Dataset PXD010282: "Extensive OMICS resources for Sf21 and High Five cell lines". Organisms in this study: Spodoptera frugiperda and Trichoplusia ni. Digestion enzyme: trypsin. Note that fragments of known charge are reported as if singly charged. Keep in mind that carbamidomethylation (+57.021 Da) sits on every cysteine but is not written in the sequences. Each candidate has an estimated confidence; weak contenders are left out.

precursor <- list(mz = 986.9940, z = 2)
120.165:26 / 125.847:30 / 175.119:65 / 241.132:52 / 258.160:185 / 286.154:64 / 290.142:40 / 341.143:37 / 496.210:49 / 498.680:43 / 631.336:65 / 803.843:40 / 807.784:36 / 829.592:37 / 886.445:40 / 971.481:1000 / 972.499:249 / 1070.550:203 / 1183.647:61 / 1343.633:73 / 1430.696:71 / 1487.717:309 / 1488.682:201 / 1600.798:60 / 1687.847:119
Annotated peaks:
* 175.119 = y_1
* 290.142 = y_2
* 631.336 = y_5
* 971.481 = y_8
* 1070.550 = y_9
* 1430.696 = y_12
* 1487.717 = y_13
* 1600.798 = y_14
* 1687.847 = y_15
* 286.154 = b_2
* 258.160 = a_2
* 341.143 = int. PQD
Candidate: WVSLGSCLVPQDIVEDR
Assignment confidence: 0.99
Calculated mass: 1971.9724 Da | Precursor error: +0.5 ppm | Intensity explained: 70% | Bonds covered: 9 of 16 | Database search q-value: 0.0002 | Protein match: Centromere protein I-like (LOC113493137, A0A7E5VES4) | Measured neutral mass: 1971.973 Da | Order taken from the database: W1-V2, S6-L8, P10-D12, I13-E15